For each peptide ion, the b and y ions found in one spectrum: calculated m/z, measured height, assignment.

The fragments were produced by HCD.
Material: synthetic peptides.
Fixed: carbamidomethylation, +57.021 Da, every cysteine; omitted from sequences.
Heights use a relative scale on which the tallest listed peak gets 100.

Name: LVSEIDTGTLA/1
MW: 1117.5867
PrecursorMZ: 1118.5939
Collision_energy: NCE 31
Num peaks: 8
213.160 34 b2
300.192 26 b3
429.234 100 b4
542.318 26 b5
657.345 26 b6
758.393 14 b7
815.415 14 b8
916.462 12 b9

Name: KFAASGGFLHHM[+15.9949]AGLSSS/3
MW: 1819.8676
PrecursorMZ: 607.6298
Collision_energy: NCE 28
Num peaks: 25
106.050 37 y1
193.082 64 y2
276.171 7 b2
280.114 12 y3
347.208 2 b3
393.198 2 y4
418.245 4 b4
450.219 3 y5
508.769 4 b10 2+
521.257 3 y6
528.251 2 y10 2+
577.299 8 b11 2+
619.320 5 b7
650.816 22 b12 2+
686.335 17 b13 2+
714.846 70 b14 2+
737.841 3 y15 2+
766.388 8 b8
771.388 100 b15 2+
773.359 16 y16 2+
814.904 64 b16 2+
846.894 14 y17 2+
858.420 16 b17 2+
879.472 5 b9
1016.531 9 b10

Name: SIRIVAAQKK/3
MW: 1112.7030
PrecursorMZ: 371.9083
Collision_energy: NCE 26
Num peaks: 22
147.113 10 y1
179.116 4 b3 2+
201.123 8 b2
235.658 10 b4 2+
237.655 13 y4 2+
273.174 24 y5 2+
275.208 19 y2
285.192 10 b5 2+
320.711 5 b6 2+
322.708 5 y6 2+
357.224 29 b3
403.266 15 y3
457.301 62 y8 2+
470.309 88 b4
474.303 58 y4
513.843 20 y9 2+
545.341 100 y5
569.377 40 b5
640.414 20 b6
644.409 7 y6
711.451 4 b7
839.510 2 b8

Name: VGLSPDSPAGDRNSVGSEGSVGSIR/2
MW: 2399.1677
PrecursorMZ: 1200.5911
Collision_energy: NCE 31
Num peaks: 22
175.119 11 y1
270.181 1 b3
357.213 1 b4
432.257 2 y4
569.293 1 b6
656.325 1 b7
675.378 11 y7
702.863 19 y14 2+
804.421 1 y8
824.415 1 b9
872.932 6 y18 2+
891.453 1 y9
916.448 100 y19 2+
948.474 4 y10
996.463 4 b11
1022.488 3 y21 2+
1047.543 2 y11
1134.575 2 y12
1152.564 1 b12
1248.618 3 y13
1404.719 4 y14
1725.804 3 b18

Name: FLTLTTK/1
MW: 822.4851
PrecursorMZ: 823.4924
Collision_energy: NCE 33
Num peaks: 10
147.113 19 y1
248.160 39 y2
261.160 62 b2
349.208 95 y3
362.207 100 b3
462.292 36 y4
475.292 11 b4
563.340 62 y5
576.339 18 b5
676.424 8 y6

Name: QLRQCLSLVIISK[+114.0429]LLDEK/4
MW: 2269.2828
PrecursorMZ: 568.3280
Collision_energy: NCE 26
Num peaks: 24
147.113 24 y1
242.150 13 b2
263.658 18 b4 2+
276.155 65 y2
391.182 56 y3
400.216 16 b6 2+
430.248 19 y6 2+
443.732 19 b7 2+
473.764 47 y7 2+
500.274 37 b8 2+
504.266 38 y4
530.306 28 y8 2+
549.808 100 b9 2+
586.848 38 y9 2+
606.350 40 b10 2+
617.350 49 y5
636.382 60 y10 2+
692.924 41 y11 2+
736.440 100 y12 2+
859.488 25 y6
886.456 13 b7
946.520 83 y7
1059.604 40 y8
1098.609 15 b9

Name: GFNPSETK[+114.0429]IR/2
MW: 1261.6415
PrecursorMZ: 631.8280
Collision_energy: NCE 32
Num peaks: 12
175.119 8 y1
205.097 14 b2
288.203 5 y2
319.140 5 b3
472.762 43 y7 2+
529.783 4 y8 2+
530.341 5 y3
631.389 23 y4
760.431 14 y5
847.463 29 y6
944.516 100 y7
1058.559 12 y8